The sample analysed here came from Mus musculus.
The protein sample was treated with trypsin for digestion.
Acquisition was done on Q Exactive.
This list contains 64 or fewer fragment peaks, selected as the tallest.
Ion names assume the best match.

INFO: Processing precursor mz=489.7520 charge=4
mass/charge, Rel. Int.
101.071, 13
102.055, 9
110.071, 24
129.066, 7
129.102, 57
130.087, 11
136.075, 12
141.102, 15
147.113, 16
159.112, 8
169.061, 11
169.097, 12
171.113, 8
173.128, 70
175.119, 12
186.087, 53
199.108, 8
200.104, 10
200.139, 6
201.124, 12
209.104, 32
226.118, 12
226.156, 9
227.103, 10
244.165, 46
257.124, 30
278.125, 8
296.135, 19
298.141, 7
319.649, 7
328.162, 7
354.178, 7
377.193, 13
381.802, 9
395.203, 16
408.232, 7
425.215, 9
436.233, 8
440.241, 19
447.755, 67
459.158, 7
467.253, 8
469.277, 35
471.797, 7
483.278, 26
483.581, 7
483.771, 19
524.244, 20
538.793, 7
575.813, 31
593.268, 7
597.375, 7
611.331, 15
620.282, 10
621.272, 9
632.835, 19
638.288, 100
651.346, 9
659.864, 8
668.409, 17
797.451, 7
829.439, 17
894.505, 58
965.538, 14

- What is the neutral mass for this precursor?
  Using (m/z − 1.00728) × 4, the mass is 1954.979 Da.

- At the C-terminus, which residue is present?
  K, that is, lysine.

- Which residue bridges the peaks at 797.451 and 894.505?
  The two peaks differ by 97.054; this matches proline (P), residue mass 97.053.

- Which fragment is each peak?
  638.288 b6; 447.755 y8++; 894.505 y8; 129.102 y1-H2O; 186.087 int. GQ; 244.165 y2; 469.277 y4; 209.104 b2; 575.813 y11++; 257.124 int. AGQ; 483.278 y9++; 110.071 imm. H; 524.244 b5; 440.241 y13+++; 296.135 b3; 668.409 y6; 395.203 b4; 147.113 y1; 611.331 y12++; 141.102 int. PA-CO; 965.538 y9; 377.193 b4-H2O; 101.071 imm. Q; 169.097 int. PA; 226.118 int. PQ; 130.087 y1-NH3; 200.104 int. QA; 227.103 int. PE; 620.282 b6-H2O; 651.346 y13-NH3++; 226.156 y2-H2O; 102.055 imm. E; 425.215 int. PAGQA; 278.125 b3-H2O; 659.864 y13++; 199.108 int. PE-CO; 797.451 y7; 129.066 int. AG; 354.178 int. PAGQ; 328.162 int. AGQA; 597.375 y5; 298.141 int. APE; 538.793 y10-NH3++; 319.649 b6++; 200.139 int. AK

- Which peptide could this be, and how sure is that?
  {"AHSVENPAGQAPEAKPQPK": 0.99}

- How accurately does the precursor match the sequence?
  Against the calculated m/z of 489.7538, the error is -3.7 ppm.

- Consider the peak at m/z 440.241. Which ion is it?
  m/z 440.241 is identified as y13+++, representing the last 13 residues (PAGQAPEAKPQPK), charge 3+.

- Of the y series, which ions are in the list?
  y1, y2, y4, y5, y6, y7, y8, y9, y11, y12 and y13.

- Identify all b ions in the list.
  b2, b3, b4, b5 and b6.